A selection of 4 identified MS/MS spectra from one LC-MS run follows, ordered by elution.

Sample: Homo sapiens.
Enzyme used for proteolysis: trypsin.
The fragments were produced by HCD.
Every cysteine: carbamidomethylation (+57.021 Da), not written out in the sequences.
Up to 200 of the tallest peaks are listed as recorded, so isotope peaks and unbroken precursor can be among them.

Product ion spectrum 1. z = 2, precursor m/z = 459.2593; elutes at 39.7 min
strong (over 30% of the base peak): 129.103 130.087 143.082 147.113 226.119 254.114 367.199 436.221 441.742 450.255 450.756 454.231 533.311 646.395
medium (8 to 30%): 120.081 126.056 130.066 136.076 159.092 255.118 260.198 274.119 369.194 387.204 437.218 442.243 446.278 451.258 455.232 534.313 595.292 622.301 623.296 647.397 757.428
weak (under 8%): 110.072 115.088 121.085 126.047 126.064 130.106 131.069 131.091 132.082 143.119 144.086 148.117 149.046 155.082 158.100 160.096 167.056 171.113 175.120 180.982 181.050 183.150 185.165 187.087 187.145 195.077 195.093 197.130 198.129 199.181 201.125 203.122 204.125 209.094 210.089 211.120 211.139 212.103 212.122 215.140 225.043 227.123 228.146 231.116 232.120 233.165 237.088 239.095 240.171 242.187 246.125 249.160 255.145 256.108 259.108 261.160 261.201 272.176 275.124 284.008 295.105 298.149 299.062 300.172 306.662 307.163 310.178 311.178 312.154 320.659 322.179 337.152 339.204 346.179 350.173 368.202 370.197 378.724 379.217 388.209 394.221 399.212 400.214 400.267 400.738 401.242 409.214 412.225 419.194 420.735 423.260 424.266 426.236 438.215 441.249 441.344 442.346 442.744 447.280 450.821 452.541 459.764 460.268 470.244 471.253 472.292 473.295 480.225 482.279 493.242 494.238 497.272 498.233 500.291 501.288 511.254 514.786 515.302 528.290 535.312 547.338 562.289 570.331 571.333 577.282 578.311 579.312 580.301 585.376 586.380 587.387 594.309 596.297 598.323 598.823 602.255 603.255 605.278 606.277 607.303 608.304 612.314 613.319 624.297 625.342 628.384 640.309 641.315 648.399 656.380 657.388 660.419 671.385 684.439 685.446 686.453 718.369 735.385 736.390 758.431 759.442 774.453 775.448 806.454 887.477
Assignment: [+42.0106]-TQLSWLK
Est. probability: 99%
Theoretical neutral mass: 916.5018 Da | Mass error: +2.4 ppm | Species: Homo sapiens | Measured neutral mass: 916.504 Da
Fragment matches: 129.103 is y1-H2O; 130.087 is y1-NH3; 130.106 is y1-H2O 13C; 131.091 is y1-NH3 13C; 147.113 is y1; 148.117 is y1 13C; 159.092 is W immonium; 160.096 is W immonium 13C; 201.125 is internal LS; 242.187 is y2-H2O; 246.125 is internal SW-CO; 254.114 is b2-H2O; 255.118 is b2-H2O 13C; 256.108 is internal SW-H2O; 260.198 is y2; 261.201 is y2 13C; 272.176 is internal WL-CO; 274.119 is internal SW; 275.124 is internal SW 13C; 300.172 is internal WL; 367.199 is b3-H2O; 368.202 is b3-H2O 13C; 369.194 is internal LSW-H2O; 370.197 is internal LSW-H2O 13C; 378.724 is y6-H2O(2+); 379.217 is y6-NH3(2+); 387.204 is internal LSW; 388.209 is internal LSW 13C; 446.278 is y3; 447.280 is y3 13C; 450.255 is parent-H2O(2+); 450.756 is parent-H2O(2+) 13C; 451.258 is parent-H2O(2+) 13C2; 454.231 is b4-H2O; 455.232 is b4-H2O 13C; 500.291 is internal LSWL; 515.302 is y4-H2O; 533.311 is y4; 534.313 is y4 13C; 535.312 is y4 13C2; 628.384 is y5-H2O; 640.309 is b5-H2O; 641.315 is b5-H2O 13C; 646.395 is y5; 647.397 is y5 13C; 648.399 is y5 13C2; 757.428 is y6-NH3; 758.431 is y6-NH3 13C; 774.453 is y6

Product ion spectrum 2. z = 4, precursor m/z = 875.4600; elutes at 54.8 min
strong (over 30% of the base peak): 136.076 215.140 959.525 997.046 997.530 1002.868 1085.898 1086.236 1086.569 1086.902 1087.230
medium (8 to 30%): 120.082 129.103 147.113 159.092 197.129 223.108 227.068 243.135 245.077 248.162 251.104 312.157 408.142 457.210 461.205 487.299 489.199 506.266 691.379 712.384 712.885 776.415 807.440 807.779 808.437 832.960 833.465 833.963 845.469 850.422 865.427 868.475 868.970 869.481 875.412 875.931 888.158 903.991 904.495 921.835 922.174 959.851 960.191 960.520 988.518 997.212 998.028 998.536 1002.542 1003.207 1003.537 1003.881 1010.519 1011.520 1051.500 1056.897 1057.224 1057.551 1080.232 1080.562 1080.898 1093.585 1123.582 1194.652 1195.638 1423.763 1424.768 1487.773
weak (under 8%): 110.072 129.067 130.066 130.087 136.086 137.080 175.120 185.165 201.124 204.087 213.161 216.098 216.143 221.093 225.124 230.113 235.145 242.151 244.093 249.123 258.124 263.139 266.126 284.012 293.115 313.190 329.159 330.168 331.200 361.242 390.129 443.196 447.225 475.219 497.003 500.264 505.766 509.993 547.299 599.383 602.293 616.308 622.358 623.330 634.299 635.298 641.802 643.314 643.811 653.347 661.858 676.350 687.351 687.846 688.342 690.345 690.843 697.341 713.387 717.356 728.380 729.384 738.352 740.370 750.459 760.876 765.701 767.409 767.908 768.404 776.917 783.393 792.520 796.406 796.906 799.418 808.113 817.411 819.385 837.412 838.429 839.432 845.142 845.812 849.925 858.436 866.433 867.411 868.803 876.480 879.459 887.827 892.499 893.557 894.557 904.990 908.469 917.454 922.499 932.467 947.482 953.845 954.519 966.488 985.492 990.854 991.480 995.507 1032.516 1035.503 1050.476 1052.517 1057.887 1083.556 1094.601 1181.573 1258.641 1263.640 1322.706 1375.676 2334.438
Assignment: EISYENTQISRAIWAALQTQTSNAAKNFITK as its M+1 isotope
Est. probability: 90%
Theoretical neutral mass: 3496.7950 Da | Species: Homo sapiens | Measured neutral mass: 3497.811 Da (M+1 peak)
Fragment matches: 120.082 is F immonium; 129.103 is y1-H2O; 130.087 is y1-NH3; 136.076 is Y immonium; 137.080 is Y immonium 13C; 147.113 is y1; 159.092 is W immonium; 201.124 is internal IS; 215.140 is a2; 216.098 is internal NT; 216.143 is a2 13C; 223.108 is internal SY-CO; 225.124 is b2-H2O; 230.113 is internal TQ; 242.151 is internal QI; 243.135 is b2; 244.093 is internal EN; 248.162 is y2; 251.104 is internal SY; 258.124 is internal WA; 293.115 is internal YE; 312.157 is b3-H2O; 313.190 is internal ALQ; 329.159 is internal WAA; 330.168 is b3; 361.242 is y3; 475.219 is b4-H2O; 547.299 is y10(2+); 622.358 is y5; 653.347 is y12-NH3(2+); 661.858 is y12(2+); 687.846 is b12-H2O(2+); 688.342 is b12-NH3(2+); 712.384 is y13(2+); 712.885 is y13(2+) 13C; 713.387 is y13(2+) 13C2; 750.459 is y6; 767.409 is y14-H2O(2+); 767.908 is y14-H2O(2+) 13C; 768.404 is y14-H2O(2+) 13C2; 776.415 is y14(2+); 776.917 is y14(2+) 13C; 807.440 is y22(3+); 807.779 is y22(3+) 13C; 808.113 is y22(3+) 13C2; 832.960 is y15(2+); 833.465 is y15(2+) 13C; 833.963 is y15(2+) 13C2; 837.412 is b14-H2O(2+); 845.142 is y23(3+); 845.469 is y23(3+) 13C; 868.475 is y16(2+); 868.970 is y16(2+) 13C; 887.827 is y24(3+); 888.158 is y24(3+) 13C; 903.991 is y17(2+); 904.495 is y17(2+) 13C; 904.990 is y17(2+) 13C2; 908.469 is b16-H2O(2+); 917.454 is b16(2+); 959.525 is y26(3+); 988.518 is y18-NH3(2+); 997.046 is y18(2+); 1002.542 is y27(3+); 1002.868 is y27(3+) 13C; 1003.207 is y27(3+) 13C2; 1003.537 is y27(3+) 13C3; 1056.897 is y28(3+); 1057.224 is y28(3+) 13C; 1057.551 is y28(3+) 13C2; 1057.887 is y28(3+) 13C3; 1085.898 is y29(3+); 1086.236 is y29(3+) 13C; 1086.569 is y29(3+) 13C2; 1086.902 is y29(3+) 13C3; 1093.585 is y10; 1123.582 is y30(3+); 1194.652 is y11; 1322.706 is y12; 1375.676 is b12-NH3; 1423.763 is y13; 1424.768 is y13 13C; 1487.773 is b13-H2O

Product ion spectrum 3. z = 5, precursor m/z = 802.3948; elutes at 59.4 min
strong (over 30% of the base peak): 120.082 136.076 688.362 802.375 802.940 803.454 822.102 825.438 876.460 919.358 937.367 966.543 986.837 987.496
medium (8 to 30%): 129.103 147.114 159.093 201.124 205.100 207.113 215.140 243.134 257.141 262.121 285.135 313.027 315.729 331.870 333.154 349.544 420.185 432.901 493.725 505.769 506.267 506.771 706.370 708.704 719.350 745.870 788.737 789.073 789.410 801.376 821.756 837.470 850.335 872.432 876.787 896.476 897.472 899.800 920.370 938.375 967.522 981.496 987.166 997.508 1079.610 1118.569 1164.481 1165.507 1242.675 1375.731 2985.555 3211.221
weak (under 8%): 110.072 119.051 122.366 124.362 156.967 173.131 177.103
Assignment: FHYGTEDSLGGFAYVEISSKEM[+15.9949]TVTYIEASGKSLFK
Est. probability: 90%
Theoretical neutral mass: 4006.9187 Da | Mass error: +4.7 ppm | Species: Homo sapiens | Measured neutral mass: 4006.938 Da
Fragment matches: 110.072 is H immonium; 120.082 is F immonium; 129.103 is y1-H2O; 136.076 is Y immonium; 147.114 is y1; 201.124 is internal SL; 215.140 is internal EI-CO; 243.134 is internal EI; 257.141 is a2; 262.121 is internal GGF; 285.135 is b2; 333.154 is internal GGFA; 788.737 is y21(3+); 789.073 is y21(3+) 13C; 789.410 is y21(3+) 13C2; 821.756 is y22(3+); 837.470 is y8; 850.335 is b7; 899.800 is y24(3+); 919.358 is b8-H2O; 937.367 is b8; 938.375 is b8 13C; 966.543 is y9; 986.837 is y27(3+); 987.166 is y27(3+) 13C; 987.496 is y27(3+) 13C2; 1079.610 is y10; 1164.481 is b11; 1242.675 is y11

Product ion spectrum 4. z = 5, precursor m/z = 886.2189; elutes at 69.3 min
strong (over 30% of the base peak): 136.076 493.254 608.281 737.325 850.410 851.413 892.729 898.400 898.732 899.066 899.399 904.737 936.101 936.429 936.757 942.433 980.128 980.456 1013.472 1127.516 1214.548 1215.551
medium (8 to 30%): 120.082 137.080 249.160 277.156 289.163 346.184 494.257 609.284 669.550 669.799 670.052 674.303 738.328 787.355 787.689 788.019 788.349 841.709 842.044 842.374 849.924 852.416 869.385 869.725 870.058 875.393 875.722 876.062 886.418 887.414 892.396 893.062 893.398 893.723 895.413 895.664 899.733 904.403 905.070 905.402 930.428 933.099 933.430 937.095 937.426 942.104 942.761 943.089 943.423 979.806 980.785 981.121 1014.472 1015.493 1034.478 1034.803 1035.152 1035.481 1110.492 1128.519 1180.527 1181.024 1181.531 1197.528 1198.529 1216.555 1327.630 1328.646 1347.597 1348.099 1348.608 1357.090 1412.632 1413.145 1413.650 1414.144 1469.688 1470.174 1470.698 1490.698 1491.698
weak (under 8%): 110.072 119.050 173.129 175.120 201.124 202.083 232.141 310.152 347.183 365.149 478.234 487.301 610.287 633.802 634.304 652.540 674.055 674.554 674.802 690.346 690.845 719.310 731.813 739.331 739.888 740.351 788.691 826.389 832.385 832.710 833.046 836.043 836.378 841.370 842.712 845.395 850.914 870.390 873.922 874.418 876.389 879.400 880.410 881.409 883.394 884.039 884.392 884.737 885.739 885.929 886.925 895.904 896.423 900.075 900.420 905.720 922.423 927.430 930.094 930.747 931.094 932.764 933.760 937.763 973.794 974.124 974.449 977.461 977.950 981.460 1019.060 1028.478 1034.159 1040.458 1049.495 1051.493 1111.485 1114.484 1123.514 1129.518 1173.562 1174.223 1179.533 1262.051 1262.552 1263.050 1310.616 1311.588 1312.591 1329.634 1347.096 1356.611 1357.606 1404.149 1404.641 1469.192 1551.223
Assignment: TAHDEYWHAHVDKVTYGSFDYTSLLYLSNYLEDFGGGR
Est. probability: 99%
Theoretical neutral mass: 4426.0243 Da | Mass error: +7.6 ppm | Species: Homo sapiens | Measured neutral mass: 4426.058 Da
Fragment matches: 110.072 is H immonium; 120.082 is F immonium; 136.076 is Y immonium; 137.080 is Y immonium 13C; 173.129 is internal VT-CO; 175.120 is y1; 201.124 is internal VT; 202.083 is internal SN; 232.141 is y2; 249.160 is internal LY-CO; 277.156 is internal LY; 289.163 is y3; 310.152 is b3; 346.184 is y4; 365.149 is internal SNY; 478.234 is internal YLSN; 493.254 is y5; 494.257 is y5 13C; 608.281 is y6; 609.284 is y6 13C; 610.287 is y6 13C2; 674.303 is b11(2+); 674.802 is b11(2+) 13C; 719.310 is y7-H2O; 731.813 is b12(2+); 737.325 is y7; 738.328 is y7 13C; 739.331 is y7 13C2; 787.355 is b20(3+); 787.689 is b20(3+) 13C; 788.019 is b20(3+) 13C2; 788.349 is b20(3+) 13C3; 841.709 is b21(3+); 842.044 is b21(3+) 13C; 842.374 is b21(3+) 13C2; 842.712 is b21(3+) 13C3; 845.395 is b14(2+); 849.924 is y15-H2O(2+); 850.410 is y8; 851.413 is y8 13C; 852.416 is y8 13C2; 875.393 is b22(3+); 875.722 is b22(3+) 13C; 876.062 is b22(3+) 13C2; 876.389 is b22(3+) 13C3; 904.403 is b23(3+); 904.737 is b23(3+) 13C; 905.070 is b23(3+) 13C2; 905.402 is b23(3+) 13C3; 942.104 is b24(3+); 942.433 is b24(3+) 13C; 942.761 is b24(3+) 13C2; 943.089 is b24(3+) 13C3; 977.461 is b16(2+); 1013.472 is y9; 1014.472 is y9 13C; 1110.492 is y10-NH3; 1127.516 is y10; 1128.519 is y10 13C; 1129.518 is y10 13C2; 1180.527 is b20(2+); 1181.024 is b20(2+) 13C; 1181.531 is b20(2+) 13C2; 1197.528 is y11-NH3; 1198.529 is y11-NH3 13C; 1214.548 is y11; 1215.551 is y11 13C; 1216.555 is y11 13C2; 1262.051 is b21(2+); 1262.552 is b21(2+) 13C; 1263.050 is b21(2+) 13C2; 1310.616 is y12-NH3; 1327.630 is y12; 1347.096 is b23-H2O(2+); 1347.597 is b11; 1348.608 is b11 13C; 1412.632 is b24(2+); 1413.145 is b24(2+) 13C; 1413.650 is b24(2+) 13C2; 1414.144 is b24(2+) 13C3; 1469.192 is b25(2+); 1469.688 is b25(2+) 13C; 1490.698 is y13; 1491.698 is y13 13C